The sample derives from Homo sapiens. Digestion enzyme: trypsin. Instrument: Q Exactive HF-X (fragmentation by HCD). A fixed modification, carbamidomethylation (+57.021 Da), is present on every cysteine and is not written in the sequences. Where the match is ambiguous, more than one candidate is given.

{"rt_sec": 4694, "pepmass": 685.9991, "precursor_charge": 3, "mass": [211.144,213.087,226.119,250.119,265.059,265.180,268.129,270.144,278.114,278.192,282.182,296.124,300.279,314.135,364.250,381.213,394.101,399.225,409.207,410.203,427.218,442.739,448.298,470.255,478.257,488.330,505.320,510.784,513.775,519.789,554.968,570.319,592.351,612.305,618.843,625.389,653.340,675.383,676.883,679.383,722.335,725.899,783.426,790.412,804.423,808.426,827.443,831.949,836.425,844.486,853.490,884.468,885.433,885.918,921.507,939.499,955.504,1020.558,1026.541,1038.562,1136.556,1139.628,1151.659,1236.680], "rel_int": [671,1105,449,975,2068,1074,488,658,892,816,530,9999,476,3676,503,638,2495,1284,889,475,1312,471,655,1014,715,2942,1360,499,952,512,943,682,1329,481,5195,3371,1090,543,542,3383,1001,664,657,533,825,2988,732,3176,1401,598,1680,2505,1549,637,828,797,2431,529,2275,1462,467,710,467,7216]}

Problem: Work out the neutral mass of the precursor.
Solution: Result 2054.975 Da; calc: (m/z − 1.00728) × 3.

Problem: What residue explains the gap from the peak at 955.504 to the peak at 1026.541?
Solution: The gap comes to 71.037. The residue that fits is alanine (A), residue mass 71.037.

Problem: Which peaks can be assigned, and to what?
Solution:
* 278.192 = y2
* 488.330 = y4
* 625.389 = y5
* 827.443 = y7
* 884.468 = y8
* 442.739 = y8^2
* 955.504 = y9
* 478.257 = y9^2
* 1026.541 = y10
* 513.775 = y10^2
* 1139.628 = y11
* 570.319 = y11^2
* 1236.680 = y12
* 618.843 = y12^2
* 675.383 = y13^2
* 783.426 = y15^2
* 831.949 = y16^2
* 554.968 = y16^3
* 265.059 = b2
* 394.101 = b3
* 296.124 = b3-98
* 722.335 = b7-98
* 653.340 = parent-98^3
* 211.144 = internal LP
* 213.087 = internal PD
* 282.182 = internal PLA
* 314.135 = internal PDT
* 427.218 = internal PDTL

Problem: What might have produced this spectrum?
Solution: S(+79.97)PEPDTLPLAAGSDHPLPR(+6.02)
ID confidence: near certain, 99%
Other candidates: none in contention